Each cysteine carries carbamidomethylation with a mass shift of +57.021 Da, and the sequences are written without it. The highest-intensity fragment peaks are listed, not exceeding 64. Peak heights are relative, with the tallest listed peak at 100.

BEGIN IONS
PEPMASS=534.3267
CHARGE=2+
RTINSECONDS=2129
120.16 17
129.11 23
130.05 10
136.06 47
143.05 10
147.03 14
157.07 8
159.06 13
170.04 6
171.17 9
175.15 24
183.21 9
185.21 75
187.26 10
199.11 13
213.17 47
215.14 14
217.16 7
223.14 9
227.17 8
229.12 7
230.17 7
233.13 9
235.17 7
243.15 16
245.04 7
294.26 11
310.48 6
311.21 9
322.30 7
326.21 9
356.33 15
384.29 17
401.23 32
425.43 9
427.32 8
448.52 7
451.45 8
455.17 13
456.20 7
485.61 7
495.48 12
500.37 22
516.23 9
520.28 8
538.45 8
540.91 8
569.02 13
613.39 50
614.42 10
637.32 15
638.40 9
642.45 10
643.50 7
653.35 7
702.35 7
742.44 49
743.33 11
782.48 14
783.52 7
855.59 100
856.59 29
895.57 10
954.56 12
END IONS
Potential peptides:
1. IVLELVPER (0.99)
Modifications: none
Monoisotopic mass: 1066.6386 Da
Mass error: +0.2 ppm
Bonds covered: 7 of 8
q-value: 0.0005
Protein: DNA-directed RNA polymerase subunit beta (rpoB, P57146)
Neutral mass: 1066.639 Da
Residues whose order the peaks leave open: P7-E8
Peaks accounted for: y1-H2O (157.07), y1 (175.15), a2 (185.21), b2 (213.17), b3 (326.21), y3 (401.23), a4 (427.32), b4 (455.17), y4 (500.37), y5 (613.39), y5+i (614.42), y6 (742.44), y6+i (743.33), y7 (855.59), y7+i (856.59), y8 (954.56)

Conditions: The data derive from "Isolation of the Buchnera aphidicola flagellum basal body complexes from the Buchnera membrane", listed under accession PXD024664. The sample analysed here came from Buchnera aphidicola str. APS (Acyrthosiphon pisum). The sample: strain: APS (symbiont of Acyrthosiphon pisum); material: Buchnera cells isolated from pea aphids; host: Acyrthosiphon pisum line LSR1, 4th instar. The digesting enzyme was trypsin. MS used: Orbitrap Fusion. Expect fragment mass errors of up to 0.5 m/z.